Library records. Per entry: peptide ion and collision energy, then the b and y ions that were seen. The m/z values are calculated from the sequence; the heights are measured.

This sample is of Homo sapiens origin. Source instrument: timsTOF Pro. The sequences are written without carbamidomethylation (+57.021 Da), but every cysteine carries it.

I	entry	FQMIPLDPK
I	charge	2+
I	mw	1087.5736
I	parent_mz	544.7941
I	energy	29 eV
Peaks
244.166 ... 123 [y2]
276.134 ... 1000 [b2]
359.193 ... 222 [y3]
569.329 ... 716 [y5]
682.413 ... 346 [y6]
813.454 ... 716 [y7]
END

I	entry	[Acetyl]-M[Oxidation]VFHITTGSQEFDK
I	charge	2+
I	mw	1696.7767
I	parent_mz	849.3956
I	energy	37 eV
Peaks
436.190 ... 500 [b3]
538.251 ... 926 [y4]
753.341 ... 574 [y6]
888.428 ... 559 [b7]
945.450 ... 824 [b8]
1160.541 ... 1000 [b10]
END

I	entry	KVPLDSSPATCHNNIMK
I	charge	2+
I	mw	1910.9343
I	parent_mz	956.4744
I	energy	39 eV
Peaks
391.237 ... 500 [y3]
553.334 ... 826 [b5]
727.398 ... 435 [b7]
996.536 ... 1000 [b10]
1185.550 ... 717 [y10]
1359.614 ... 478 [y12]
END

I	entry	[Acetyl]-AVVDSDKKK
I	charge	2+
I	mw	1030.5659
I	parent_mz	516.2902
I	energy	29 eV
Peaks
275.208 ... 536 [y2]
518.330 ... 631 [y4]
605.362 ... 548 [y5]
757.373 ... 107 [b7]
819.457 ... 1000 [y7]
918.525 ... 464 [y8]
END

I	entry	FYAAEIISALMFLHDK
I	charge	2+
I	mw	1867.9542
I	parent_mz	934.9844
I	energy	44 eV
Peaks
262.140 ... 1000 [y2]
311.139 ... 112 [b2]
382.176 ... 288 [b3]
399.199 ... 575 [y3]
453.213 ... 325 [b4]
512.283 ... 488 [y4]
582.256 ... 925 [b5]
659.351 ... 425 [y5]
695.340 ... 688 [b6]
790.392 ... 538 [y6]
808.424 ... 650 [b7]
903.476 ... 550 [y7]
966.493 ... 562 [b9]
974.513 ... 300 [y8]
1061.545 ... 275 [y9]
1174.629 ... 238 [y10]
1287.713 ... 500 [y11]
1416.755 ... 125 [y12]
1487.793 ... 275 [y13]
1558.830 ... 112 [y14]
END

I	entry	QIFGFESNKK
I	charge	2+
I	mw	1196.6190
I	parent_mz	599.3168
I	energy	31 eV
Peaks
389.251 ... 506 [y3]
476.283 ... 337 [y4]
605.325 ... 1000 [y5]
722.351 ... 133 [b6]
809.415 ... 759 [y7]
956.484 ... 663 [y8]
1069.568 ... 241 [y9]
END

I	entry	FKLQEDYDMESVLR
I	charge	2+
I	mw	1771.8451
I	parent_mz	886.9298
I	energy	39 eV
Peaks
276.171 ... 215 [b2]
288.203 ... 1000 [y2]
389.255 ... 108 [b3]
474.303 ... 430 [y4]
517.313 ... 108 [b4]
603.346 ... 764 [y5]
646.356 ... 441 [b5]
734.387 ... 344 [y6]
1012.477 ... 215 [y8]
1127.504 ... 237 [y9]
1256.546 ... 108 [y10]
1299.556 ... 97 [b10]
1384.605 ... 97 [y11]
1497.689 ... 258 [y12]
END

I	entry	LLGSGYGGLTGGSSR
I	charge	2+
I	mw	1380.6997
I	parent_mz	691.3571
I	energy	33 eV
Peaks
227.175 ... 610 [b2]
349.183 ... 351 [y3]
406.204 ... 442 [y4]
428.250 ... 403 [b5]
463.226 ... 831 [y5]
564.274 ... 610 [y6]
677.358 ... 455 [y7]
734.379 ... 428 [y8]
791.401 ... 117 [y9]
954.464 ... 753 [y10]
1011.485 ... 1000 [y11]
1098.517 ... 247 [y12]
1155.539 ... 428 [y13]
END